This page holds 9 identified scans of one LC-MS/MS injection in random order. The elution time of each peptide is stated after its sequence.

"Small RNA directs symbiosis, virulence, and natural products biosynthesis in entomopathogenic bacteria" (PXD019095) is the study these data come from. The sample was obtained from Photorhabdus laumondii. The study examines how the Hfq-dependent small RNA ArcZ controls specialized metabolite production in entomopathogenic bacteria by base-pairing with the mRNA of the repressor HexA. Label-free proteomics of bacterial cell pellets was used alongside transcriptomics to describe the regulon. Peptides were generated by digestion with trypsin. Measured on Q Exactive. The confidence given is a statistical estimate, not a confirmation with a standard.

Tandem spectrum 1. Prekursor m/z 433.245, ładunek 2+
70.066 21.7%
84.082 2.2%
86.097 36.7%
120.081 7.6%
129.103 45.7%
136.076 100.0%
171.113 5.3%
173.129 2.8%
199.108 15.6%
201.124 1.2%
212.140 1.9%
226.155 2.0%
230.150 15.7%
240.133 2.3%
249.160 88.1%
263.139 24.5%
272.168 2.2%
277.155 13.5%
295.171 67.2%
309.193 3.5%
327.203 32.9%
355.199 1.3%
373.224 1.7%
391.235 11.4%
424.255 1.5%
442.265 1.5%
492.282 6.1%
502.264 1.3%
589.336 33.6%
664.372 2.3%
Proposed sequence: YLPTKPF (prob. 0.99)
Interpreted peaks: 263.14 y2 +PF, 391.24 y3 +K, 492.28 y4 +T, 589.34 y5 +P, 295.17 y5^2, 277.16 b2 +YL, 373.22 y3-H2O, 249.16 a2, 171.11 internal-PT-CO, 199.11 internal-PT, 212.14 internal-TK-H2O, 226.16 internal-KP, 230.15 internal-TK, 309.19 internal-PTK-H2O, 327.20 internal-PTK, 424.26 internal-PTKP, 70.07 immonium P, 84.08 immonium K-NH3, 86.10 immonium L/I, 120.08 immonium F, 136.08 immonium Y
RT: 34.4 min

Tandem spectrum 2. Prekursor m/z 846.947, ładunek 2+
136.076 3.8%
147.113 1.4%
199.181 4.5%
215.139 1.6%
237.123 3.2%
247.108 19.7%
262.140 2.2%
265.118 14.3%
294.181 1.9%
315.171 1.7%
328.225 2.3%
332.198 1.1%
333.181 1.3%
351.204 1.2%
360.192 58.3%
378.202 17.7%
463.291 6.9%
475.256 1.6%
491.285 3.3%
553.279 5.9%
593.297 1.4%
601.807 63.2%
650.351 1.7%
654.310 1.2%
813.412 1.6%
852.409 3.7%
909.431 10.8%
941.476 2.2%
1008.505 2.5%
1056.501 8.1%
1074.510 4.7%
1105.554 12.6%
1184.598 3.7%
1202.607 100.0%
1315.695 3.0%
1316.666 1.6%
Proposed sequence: YTIIPPVGPTTYQDK (prob. 0.99)
Interpreted peaks: 147.11 y1 +K, 262.14 y2 +D, 654.31 y5 +TYQ, 852.41 y7 +PT, 909.43 y8 +G, 1008.51 y9 +V, 1105.55 y10 +P, 1202.61 y11 +P, 601.81 y11^2, 1315.70 y12 +I, 265.12 b2 +YT, 378.20 b3 +I, 491.29 b4 +I, 1184.60 y11-H2O, 593.30 y11-NH3^2, 247.11 b2-H2O, 360.19 b3-H2O, 237.12 a2, 463.29 a4, 215.14 internal-TI, 294.18 internal-PPV, 328.23 internal-TII, 351.20 internal-PPVG, 136.08 immonium Y
RT: 47.6 min

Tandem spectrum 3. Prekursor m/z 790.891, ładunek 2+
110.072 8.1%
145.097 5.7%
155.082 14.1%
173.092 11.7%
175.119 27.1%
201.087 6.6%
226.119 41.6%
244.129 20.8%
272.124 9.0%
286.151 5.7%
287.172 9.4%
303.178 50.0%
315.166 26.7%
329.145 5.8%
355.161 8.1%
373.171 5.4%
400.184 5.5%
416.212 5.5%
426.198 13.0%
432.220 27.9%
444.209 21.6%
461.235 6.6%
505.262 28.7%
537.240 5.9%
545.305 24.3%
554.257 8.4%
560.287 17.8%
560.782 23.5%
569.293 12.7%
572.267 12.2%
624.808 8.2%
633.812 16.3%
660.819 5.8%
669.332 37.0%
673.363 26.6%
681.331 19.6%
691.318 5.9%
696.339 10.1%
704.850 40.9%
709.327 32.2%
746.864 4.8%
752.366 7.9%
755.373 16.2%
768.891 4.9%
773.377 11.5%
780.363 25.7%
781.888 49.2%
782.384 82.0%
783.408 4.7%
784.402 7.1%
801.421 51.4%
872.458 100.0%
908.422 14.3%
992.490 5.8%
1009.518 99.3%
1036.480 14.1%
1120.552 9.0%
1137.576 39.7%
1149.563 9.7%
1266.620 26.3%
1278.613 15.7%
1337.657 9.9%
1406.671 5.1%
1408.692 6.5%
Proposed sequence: ATAAEQHAQQLEQR (prob. 0.99)
Interpreted peaks: 175.12 y1 +R, 303.18 y2 +Q, 432.22 y3 +E, 545.31 y4 +L, 673.36 y5 +Q, 801.42 y6 +Q, 872.46 y7 +A, 1009.52 y8 +H, 505.26 y8^2, 1137.58 y9 +Q, 569.29 y9^2, 1266.62 y10 +E, 633.81 y10^2, 1337.66 y11 +A, 669.33 y11^2, 1408.69 y12 +A, 704.85 y12^2, 755.37 y13^2 +T, 173.09 b2 +AT, 244.13 b3 +A, 315.17 b4 +A, 444.21 b5 +E, 572.27 b6 +Q, 709.33 b7 +H, 780.36 b8 +A, 908.42 b9 +Q, 1036.48 b10 +Q, 1149.56 b11 +L, 1278.61 b12 +E, 1406.67 b13 +Q, 286.15 y2-NH3, 783.41 y6-H2O, 784.40 y6-NH3, 992.49 y8-NH3, 1120.55 y9-NH3, 560.29 y9-H2O^2, 560.78 y9-NH3^2, 624.81 y10-H2O^2, 660.82 y11-NH3^2, 696.34 y12-NH3^2, 746.86 y13-NH3^2, 155.08 b2-H2O, 226.12 b3-H2O, 426.20 b5-H2O, 554.26 b6-H2O, 691.32 b7-H2O, 145.10 a2, 287.17 a4, 416.21 a5, 681.33 a7, 752.37 a8, 781.89 precursor-H2O^2, 782.38 precursor-NH3^2, 201.09 internal-AE, 272.12 internal-AAE, 329.15 internal-AEQ, 373.17 internal-TAAE, 400.18 internal-AAEQ, 110.07 immonium H
RT: 13.9 min

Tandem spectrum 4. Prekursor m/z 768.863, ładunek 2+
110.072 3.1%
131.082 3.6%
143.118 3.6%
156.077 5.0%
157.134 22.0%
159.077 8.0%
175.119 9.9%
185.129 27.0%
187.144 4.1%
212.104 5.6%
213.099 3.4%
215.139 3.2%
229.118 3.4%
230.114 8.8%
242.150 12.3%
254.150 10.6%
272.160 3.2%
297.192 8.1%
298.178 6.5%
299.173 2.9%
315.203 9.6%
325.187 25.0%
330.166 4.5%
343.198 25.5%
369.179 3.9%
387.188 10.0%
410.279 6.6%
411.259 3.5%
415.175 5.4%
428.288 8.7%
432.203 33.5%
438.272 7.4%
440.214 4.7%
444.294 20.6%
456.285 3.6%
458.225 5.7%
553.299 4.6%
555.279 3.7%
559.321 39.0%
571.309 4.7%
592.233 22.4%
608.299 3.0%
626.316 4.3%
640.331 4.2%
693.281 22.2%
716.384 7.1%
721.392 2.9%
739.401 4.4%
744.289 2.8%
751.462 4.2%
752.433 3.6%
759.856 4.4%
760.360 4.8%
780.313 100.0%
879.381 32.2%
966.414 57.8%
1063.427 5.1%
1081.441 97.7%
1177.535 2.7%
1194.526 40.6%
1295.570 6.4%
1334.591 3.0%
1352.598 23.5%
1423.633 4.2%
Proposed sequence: LAGTLDSVSTC(+57.02)PC(+57.02)R (prob. 0.99)
Interpreted peaks: 175.12 y1 +R, 432.20 y3 +PC(+57.02), 592.23 y4 +C(+57.02), 693.28 y5 +T, 780.31 y6 +S, 879.38 y7 +V, 966.41 y8 +S, 1081.44 y9 +D, 1194.53 y10 +L, 1295.57 y11 +T, 1352.60 y12 +G, 1423.63 y13 +A, 185.13 b2 +LA, 242.15 b3 +G, 343.20 b4 +T, 456.29 b5 +L, 571.31 b6 +D, 415.18 y3-NH3, 1063.43 y9-H2O, 1334.59 y12-H2O, 325.19 b4-H2O, 438.27 b5-H2O, 553.30 b6-H2O, 640.33 b7-H2O, 739.40 b8-H2O, 157.13 a2, 315.20 a4, 428.29 a5, 759.86 precursor-H2O^2, 131.08 internal-GT-CO, 159.08 internal-GT, 187.14 internal-TL-CO, 212.10 internal-AGT-H2O, 215.14 internal-TL, 229.12 internal-LD, 230.11 internal-AGT, 254.15 internal-GTL-H2O, 272.16 internal-GTL, 330.17 internal-TLD, 387.19 internal-GTLD, 760.36 precursor-H2O^2 M+1
RT: 26.6 min

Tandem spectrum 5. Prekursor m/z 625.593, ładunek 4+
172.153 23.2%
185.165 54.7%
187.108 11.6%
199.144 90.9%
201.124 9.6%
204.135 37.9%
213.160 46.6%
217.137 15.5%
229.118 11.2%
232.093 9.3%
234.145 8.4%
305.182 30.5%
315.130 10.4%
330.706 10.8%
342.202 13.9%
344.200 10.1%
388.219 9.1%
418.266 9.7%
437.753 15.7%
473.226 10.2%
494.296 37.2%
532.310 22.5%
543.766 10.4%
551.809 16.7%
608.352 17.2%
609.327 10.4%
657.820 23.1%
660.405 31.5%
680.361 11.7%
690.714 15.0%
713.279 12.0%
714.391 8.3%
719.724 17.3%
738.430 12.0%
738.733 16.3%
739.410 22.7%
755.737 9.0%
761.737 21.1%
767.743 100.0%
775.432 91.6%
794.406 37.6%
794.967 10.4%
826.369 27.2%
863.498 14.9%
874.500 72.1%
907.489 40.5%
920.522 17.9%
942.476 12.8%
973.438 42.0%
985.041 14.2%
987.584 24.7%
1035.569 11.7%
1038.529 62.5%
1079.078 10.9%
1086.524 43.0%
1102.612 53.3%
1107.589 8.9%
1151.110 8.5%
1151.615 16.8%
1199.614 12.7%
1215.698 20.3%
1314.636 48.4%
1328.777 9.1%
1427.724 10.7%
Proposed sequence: VVSGSTENHLFLLDLVDKNITGK (prob. 0.99)
Interpreted peaks: 204.14 y2 +GK, 305.18 y3 +T, 418.27 y4 +I, 532.31 y5 +N, 660.41 y6 +K, 330.71 y6^2, 775.43 y7 +D, 388.22 y7^2, 874.50 y8 +V, 437.75 y8^2, 987.58 y9 +L, 494.30 y9^2, 1102.61 y10 +D, 551.81 y10^2, 1215.70 y11 +L, 608.35 y11^2, 1328.78 y12 +L, 738.43 y13^2 +F, 794.97 y14^2 +L, 863.50 y15^2 +H, 920.52 y16^2 +N, 985.04 y17^2 +E, 1035.57 y18^2 +T, 690.71 y18^3, 1079.08 y19^2 +S, 719.72 y19^3, 1107.59 y20^2 +G, 738.73 y20^3, 1151.11 y21^2 +S, 767.74 y21^3, 199.14 b2 +VV, 187.11 y2-NH3, 201.12 y4-NH3^2, 229.12 internal-LD, 232.09 internal-SGS, 342.20 internal-LLD
Likely co-fragmented peptide: VLMLNAFLDSK, charge 2, m/z 625.85; its peaks: 213.16 b2, 234.15 y2, 344.20 b3, 609.33 y5, 680.36 y6, 794.41 y7, 907.49 y8, 1038.53 y9, 1151.62 y10
RT: 64.4 min

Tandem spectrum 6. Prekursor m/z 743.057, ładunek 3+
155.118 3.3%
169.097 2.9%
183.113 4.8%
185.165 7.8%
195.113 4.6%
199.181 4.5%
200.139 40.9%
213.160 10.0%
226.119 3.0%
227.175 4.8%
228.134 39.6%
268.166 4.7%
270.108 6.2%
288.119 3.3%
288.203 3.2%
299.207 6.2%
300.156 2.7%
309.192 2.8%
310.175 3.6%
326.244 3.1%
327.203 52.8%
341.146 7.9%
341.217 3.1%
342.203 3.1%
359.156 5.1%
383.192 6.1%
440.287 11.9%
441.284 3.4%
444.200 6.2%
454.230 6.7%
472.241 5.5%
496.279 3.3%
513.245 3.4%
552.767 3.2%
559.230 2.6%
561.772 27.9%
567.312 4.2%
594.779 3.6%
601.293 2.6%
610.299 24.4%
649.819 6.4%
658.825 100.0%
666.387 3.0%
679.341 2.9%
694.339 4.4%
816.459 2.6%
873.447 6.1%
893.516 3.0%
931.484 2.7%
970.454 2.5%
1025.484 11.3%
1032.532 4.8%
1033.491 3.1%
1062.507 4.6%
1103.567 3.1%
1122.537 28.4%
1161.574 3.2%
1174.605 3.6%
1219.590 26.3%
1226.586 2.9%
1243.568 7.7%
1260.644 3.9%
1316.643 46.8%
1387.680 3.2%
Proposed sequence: NLVILDATAPPPPQQIDC(+57.02)HK (prob. 0.99)
Interpreted peaks: 444.20 y3 +C(+57.02)HK, 559.23 y4 +D, 1025.48 y8, 513.25 y8^2, 1122.54 y9 +P, 561.77 y9^2, 1219.59 y10 +P, 610.30 y10^2, 1316.64 y11 +P, 658.83 y11^2, 1387.68 y12 +A, 694.34 y12^2, 228.13 b2 +NL, 327.20 b3 +V, 440.29 b4 +I, 552.77 y9-H2O^2, 601.29 y10-H2O^2, 649.82 y11-H2O^2, 309.19 b3-H2O, 310.18 b3-NH3, 893.52 b9-H2O, 200.14 a2, 299.21 a3, 169.10 internal-AP, 185.17 internal-LV-CO, 195.11 internal-PP, 199.18 internal-IL-CO, 213.16 internal-LV, 226.12 internal-PQ, 227.18 internal-IL, 270.11 internal-DAT-H2O, 288.12 internal-DAT, 300.16 internal-LDA, 326.24 internal-LVI, 342.20 internal-ILD, 359.16 internal-DATA, 679.34 internal-PPQQID, 441.28 b4 M+1
RT: 45.4 min

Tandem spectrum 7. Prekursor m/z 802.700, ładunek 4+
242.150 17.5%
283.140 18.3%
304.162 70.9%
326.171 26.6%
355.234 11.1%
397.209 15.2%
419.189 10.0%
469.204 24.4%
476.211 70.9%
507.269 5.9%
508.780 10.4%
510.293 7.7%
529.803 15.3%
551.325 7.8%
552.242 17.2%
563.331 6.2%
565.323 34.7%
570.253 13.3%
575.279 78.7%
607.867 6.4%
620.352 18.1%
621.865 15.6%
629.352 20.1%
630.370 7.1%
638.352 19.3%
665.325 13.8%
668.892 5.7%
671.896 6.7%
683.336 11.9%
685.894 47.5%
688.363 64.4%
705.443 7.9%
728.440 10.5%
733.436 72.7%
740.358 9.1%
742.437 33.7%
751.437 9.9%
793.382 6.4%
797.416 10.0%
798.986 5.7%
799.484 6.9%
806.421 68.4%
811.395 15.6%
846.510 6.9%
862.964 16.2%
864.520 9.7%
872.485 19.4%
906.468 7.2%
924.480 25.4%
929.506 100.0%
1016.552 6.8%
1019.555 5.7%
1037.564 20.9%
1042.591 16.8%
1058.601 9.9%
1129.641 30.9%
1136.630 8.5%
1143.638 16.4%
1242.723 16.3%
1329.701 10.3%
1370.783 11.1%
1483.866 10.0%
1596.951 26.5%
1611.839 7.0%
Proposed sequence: ILHQAGIPLDALQLLPGQGETIGALLVGDER (prob. 0.99)
Interpreted peaks: 304.16 y2 +ER, 419.19 y3 +D, 476.21 y4 +G, 575.28 y5 +V, 688.36 y6 +L, 872.49 y8 +AL, 929.51 y9 +G, 1042.59 y10 +I, 1143.64 y11 +T, 1329.70 y13 +GE, 1611.84 y16 +PGQ, 806.42 y16^2, 862.96 y17^2 +L, 563.33 b5, 620.35 b6 +G, 733.44 b7 +I, 1058.60 b10 +PLD, 529.80 b10^2, 1129.64 b11 +A, 565.32 b11^2, 1242.72 b12 +L, 621.87 b12^2, 1370.78 b13 +Q, 685.89 b13^2, 1483.87 b14 +L, 742.44 b14^2, 1596.95 b15 +L, 798.99 b15^2, 797.42 y16-H2O^2, 705.44 a7, 242.15 internal-LQ, 283.14 internal-PGQ, 326.17 internal-PLD, 355.23 internal-LQL, 397.21 internal-PLDA, 469.20 internal-PGQGE, 510.29 internal-PLDAL, 570.25 internal-PGQGET, 638.35 internal-PLDALQ, 799.48 b15^2 M+1
RT: 78.1 min

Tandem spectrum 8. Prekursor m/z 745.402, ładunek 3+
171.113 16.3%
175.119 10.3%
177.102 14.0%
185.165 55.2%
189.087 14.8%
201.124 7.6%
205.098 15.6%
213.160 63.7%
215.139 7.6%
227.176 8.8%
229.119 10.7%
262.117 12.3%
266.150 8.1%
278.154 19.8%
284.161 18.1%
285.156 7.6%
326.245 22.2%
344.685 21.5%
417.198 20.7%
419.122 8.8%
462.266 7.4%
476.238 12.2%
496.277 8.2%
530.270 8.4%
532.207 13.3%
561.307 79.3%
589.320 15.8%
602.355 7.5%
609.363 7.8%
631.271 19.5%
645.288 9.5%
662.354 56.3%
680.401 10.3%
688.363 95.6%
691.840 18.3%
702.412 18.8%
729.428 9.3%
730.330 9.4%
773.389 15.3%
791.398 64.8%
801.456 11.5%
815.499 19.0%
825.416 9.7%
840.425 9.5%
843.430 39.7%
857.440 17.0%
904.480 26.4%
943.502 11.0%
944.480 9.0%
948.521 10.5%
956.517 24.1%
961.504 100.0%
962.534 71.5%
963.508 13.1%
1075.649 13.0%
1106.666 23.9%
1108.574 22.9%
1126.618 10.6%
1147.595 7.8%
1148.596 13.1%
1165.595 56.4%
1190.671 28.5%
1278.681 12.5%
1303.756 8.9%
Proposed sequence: VLIVDDMGLLGFGLETPSVMK (prob. 0.99)
Interpreted peaks: 278.15 y2 +MK, 561.31 y5 +PSV, 662.35 y6 +T, 791.40 y7 +E, 904.48 y8 +L, 961.50 y9 +G, 1108.57 y10 +F, 1165.60 y11 +G, 1278.68 y12 +L, 213.16 b2 +VL, 326.25 b3 +I, 843.43 b8, 956.52 b9 +L, 1126.62 b11 +LG, 773.39 y7-H2O, 943.50 y9-H2O, 944.48 y9-NH3, 825.42 b8-H2O, 185.17 a2, 171.11 internal-GL, 177.10 internal-GF-CO, 205.10 internal-GF, 227.18 internal-LI, 262.12 internal-GFG, 266.15 internal-PSV-H2O, 284.16 internal-PSV, 419.12 internal-DDMG
RT: 79.6 min

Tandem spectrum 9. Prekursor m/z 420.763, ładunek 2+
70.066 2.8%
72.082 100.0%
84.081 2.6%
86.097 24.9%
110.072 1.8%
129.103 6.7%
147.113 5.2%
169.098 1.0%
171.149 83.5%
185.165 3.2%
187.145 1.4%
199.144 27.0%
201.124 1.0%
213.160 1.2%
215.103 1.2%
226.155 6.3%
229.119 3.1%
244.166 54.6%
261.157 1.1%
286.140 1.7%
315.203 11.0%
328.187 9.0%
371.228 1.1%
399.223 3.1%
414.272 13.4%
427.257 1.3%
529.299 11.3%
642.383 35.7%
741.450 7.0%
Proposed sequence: VVIDVAPK (prob. 0.99)
Interpreted peaks: 147.11 y1 +K, 244.17 y2 +P, 315.20 y3 +A, 414.27 y4 +V, 529.30 y5 +D, 642.38 y6 +I, 741.45 y7 +V, 371.23 y7^2, 199.14 b2 +VV, 427.26 b4 +ID, 129.10 y1-H2O, 226.16 y2-H2O, 171.15 a2, 169.10 internal-AP, 185.17 internal-VI-CO, 201.12 internal-ID-CO, 213.16 internal-VI, 215.10 internal-DV, 229.12 internal-ID, 286.14 internal-DVA, 328.19 internal-VID, 399.22 internal-IDVA, 70.07 immonium P, 72.08 immonium V, 84.08 immonium K-NH3, 86.10 immonium L/I
RT: 26.5 min